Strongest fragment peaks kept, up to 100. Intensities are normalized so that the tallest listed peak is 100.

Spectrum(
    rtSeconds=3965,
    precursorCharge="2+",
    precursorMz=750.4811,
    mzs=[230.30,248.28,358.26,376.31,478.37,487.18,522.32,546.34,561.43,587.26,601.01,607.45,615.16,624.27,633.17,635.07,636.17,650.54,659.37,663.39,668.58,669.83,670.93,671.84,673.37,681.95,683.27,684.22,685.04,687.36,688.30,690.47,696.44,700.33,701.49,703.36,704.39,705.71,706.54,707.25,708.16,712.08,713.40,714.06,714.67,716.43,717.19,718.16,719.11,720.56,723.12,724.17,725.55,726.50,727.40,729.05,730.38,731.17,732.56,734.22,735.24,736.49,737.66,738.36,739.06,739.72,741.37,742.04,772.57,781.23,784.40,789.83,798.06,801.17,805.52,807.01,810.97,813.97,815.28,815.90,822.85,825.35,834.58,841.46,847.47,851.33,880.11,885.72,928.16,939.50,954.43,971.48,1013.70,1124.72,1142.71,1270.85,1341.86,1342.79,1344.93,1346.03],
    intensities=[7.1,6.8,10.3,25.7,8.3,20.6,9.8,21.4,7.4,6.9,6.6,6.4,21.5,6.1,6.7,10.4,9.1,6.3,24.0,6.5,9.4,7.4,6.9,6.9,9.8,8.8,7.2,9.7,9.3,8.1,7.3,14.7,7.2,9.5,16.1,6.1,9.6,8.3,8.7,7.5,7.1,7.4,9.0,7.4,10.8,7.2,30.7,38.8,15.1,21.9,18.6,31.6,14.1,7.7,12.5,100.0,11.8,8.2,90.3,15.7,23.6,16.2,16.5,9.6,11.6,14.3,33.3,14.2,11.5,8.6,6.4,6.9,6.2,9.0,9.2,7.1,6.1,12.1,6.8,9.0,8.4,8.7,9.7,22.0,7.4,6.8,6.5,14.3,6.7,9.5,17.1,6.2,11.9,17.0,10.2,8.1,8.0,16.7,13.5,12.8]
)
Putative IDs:
1. [TMT6plex]-QEQLLLK[Acetyl]K[TMT6plex] (99%)
Modifications: a TMT 6/10/11-plex tag on the N-terminus, acetylation on K7 and a TMT 6/10/11-plex tag on K8 | Chemical formula: C63[13C]8H124N14[15N]2O18 | Calculated mass: 1498.9489 Da | Share of listed intensity explained: 20% | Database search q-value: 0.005 | Neutral mass: 1498.948 Da | Order not shown by the fragments: none
Annotation: y1 (376.31), y2 (546.34), y3 (659.37), y4 (772.57), y5 (885.72), y6 (1013.70), y7 (1142.71), b2 (487.18), b3 (615.16), b5 (841.46), b6 (954.43), b7 (1124.72), a3 (587.26), b1 or y1-H2O (358.26), precursor-H2O 2+ (741.37)

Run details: The sample was sourced from Homo sapiens. Paired high grade serous ovarian cancer cell lines taken from three patients before and after acquiring platinum resistance were treated with carboplatin (8 and 24 hours) or vehicle, in biological triplicate, and profiled by multiomics to find pathways linked to resistance. These runs are the acetylome of the cell lines, multiplexed as six TMT-10plex groups, each with a pooled bridge channel. Proteolytic enzyme: trypsin. MS instrument: Orbitrap Fusion | fragmentation: CID. Fragment masses are of low resolution, good to about 0.5 m/z.